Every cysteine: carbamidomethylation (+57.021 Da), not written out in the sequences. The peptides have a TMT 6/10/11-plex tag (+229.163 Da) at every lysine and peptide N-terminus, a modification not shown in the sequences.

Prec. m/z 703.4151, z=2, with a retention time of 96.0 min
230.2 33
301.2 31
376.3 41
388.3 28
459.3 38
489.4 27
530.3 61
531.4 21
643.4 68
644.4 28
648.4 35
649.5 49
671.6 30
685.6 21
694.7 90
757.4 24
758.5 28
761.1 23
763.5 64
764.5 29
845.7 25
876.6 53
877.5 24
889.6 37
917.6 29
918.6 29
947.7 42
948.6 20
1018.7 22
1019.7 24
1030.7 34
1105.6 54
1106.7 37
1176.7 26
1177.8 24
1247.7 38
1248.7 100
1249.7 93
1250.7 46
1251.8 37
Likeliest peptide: ASAALNCLK (prob. 99%)
Molecular formula: C55[13C]8H110N14[15N]2O17S; Calculated monoisotopic mass: 1404.8165 Da; Explained intensity: 59%; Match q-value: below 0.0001; Protein match: Rapamycin-insensitive companion of mTOR (RICTOR, Q6R327); Species: Homo sapiens; Order taken from the database: none
Marked peaks:
376.3,y1
489.4,y2
649.5,y3
763.5,y4
876.6,y5
947.7,y6
1018.7,y7
1105.6,y8
301.2,b1
388.3,b2
459.3,b3
530.3,b4
643.4,b5
757.4,b6
917.6,b7
1030.7,b8
694.7,parent-H2O++
531.4,b4 isotope
644.4,b5 isotope
764.5,y4 isotope
877.5,y5 isotope
948.6,y6 isotope
1106.7,y8 isotope

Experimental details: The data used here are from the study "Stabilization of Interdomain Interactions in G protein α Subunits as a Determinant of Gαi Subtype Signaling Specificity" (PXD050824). The sample is from Homo sapiens. Proximity-labeling proteomics compared the interaction partners of the closely related G protein subunits Gαi1 and Gαi2 to explain why Gαi1 engages targets such as PDZ-RhoGEF more strongly. Labeled proteins were digested on bead, multiplexed with TMT 11-plex and fractionated, so each run mixes all conditions. The proteins were cleaved with trypsin. The spectra come from Orbitrap Fusion, and fragmentation was by CID. Expect fragment mass errors of up to 0.5 m/z.